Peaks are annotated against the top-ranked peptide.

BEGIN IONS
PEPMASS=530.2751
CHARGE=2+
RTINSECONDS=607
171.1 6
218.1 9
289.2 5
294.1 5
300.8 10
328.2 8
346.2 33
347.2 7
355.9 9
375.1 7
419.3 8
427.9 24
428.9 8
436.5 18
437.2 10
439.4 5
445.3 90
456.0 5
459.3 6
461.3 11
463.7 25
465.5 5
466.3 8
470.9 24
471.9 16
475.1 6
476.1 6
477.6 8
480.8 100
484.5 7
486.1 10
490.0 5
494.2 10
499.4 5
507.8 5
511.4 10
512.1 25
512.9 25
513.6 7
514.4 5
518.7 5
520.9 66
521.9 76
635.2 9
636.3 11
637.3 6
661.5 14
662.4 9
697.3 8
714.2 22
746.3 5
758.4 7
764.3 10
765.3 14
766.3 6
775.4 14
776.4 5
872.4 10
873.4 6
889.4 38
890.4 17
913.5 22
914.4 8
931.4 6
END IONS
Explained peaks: y2 +AK = 218.1, y3 +K = 346.2, y4 +D = 461.3, y6 +EA = 661.5, y7 +N = 775.4, y8 +N = 889.4, y8++ = 445.3, y9++ +A = 480.8, b2 +VA = 171.1, b7 = 714.2, b9 +KA = 913.5, y3-H2O = 328.2, y7-NH3 = 758.4, y8-NH3 = 872.4, b7-NH3 = 697.3, prec-H2O++ = 520.9, y7 iso1 = 776.4, y8-NH3 iso1 = 873.4, y8 iso1 = 890.4, b9 iso1 = 914.4
Interpretation: VANNEADKAK (almost certain)
Modified residues: none; Elemental formula: C43H74N14O17; Monoisotopic mass: 1058.5356 Da; Mass error: +0.0 ppm; Share of listed intensity explained: 50%; Backbone bonds with an ion: 8 of 9; Observed mass: 1058.536 Da

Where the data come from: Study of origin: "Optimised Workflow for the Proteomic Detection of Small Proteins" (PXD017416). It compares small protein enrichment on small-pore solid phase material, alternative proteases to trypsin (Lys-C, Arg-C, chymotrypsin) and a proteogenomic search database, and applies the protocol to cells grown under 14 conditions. Experimental condition: organism: Bacillus subtilis; strain: 168 trp+; material: cells; extract: Arg-C digest; method: LTQ Orbitrap Elite, CID. For digestion, trypsin was used. The method of fragmentation was CID. The fragment scans are low resolution (about ±0.5 m/z).